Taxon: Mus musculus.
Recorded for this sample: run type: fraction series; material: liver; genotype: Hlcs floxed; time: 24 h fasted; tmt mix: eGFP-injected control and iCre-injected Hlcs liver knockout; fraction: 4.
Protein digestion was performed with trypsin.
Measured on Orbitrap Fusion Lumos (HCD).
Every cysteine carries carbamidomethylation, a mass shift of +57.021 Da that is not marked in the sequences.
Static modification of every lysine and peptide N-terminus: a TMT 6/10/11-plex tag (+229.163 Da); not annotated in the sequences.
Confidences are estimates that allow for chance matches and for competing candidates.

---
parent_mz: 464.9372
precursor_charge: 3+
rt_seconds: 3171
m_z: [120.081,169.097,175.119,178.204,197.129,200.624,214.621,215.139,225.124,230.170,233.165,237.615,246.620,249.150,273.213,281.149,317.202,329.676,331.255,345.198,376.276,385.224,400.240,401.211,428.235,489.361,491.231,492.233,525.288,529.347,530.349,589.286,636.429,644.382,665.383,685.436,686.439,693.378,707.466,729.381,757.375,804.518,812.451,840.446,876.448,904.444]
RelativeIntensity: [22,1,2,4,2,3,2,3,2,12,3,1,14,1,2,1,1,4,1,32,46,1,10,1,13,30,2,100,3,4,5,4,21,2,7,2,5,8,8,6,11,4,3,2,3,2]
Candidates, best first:
#1 DM[Oxidation]PPAFIK (prob. 99%)
Elemental formula: C59[13C]8H107N11[15N]2O16S
Calculated mass: 1391.7889 Da
Explained intensity: 79%
Backbone bonds with an ion: 7 of 7
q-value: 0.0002
Neutral mass: 1391.790 Da
Assignments:
  120.081 F immonium
  169.097 PA internal
  230.170 whole tag
  317.202 a1
  345.198 b1
  376.276 y1
  428.235 b2-CH4SO
  489.361 y2
  492.233 b2
  525.288 b3-CH4SO
  589.286 b3
  636.429 y3
  693.378 b5-CH4SO
  707.466 y4
  729.381 a5
  757.375 b5
  804.518 y5
  840.446 b6-CH4SO
  876.448 a6
  904.444 b6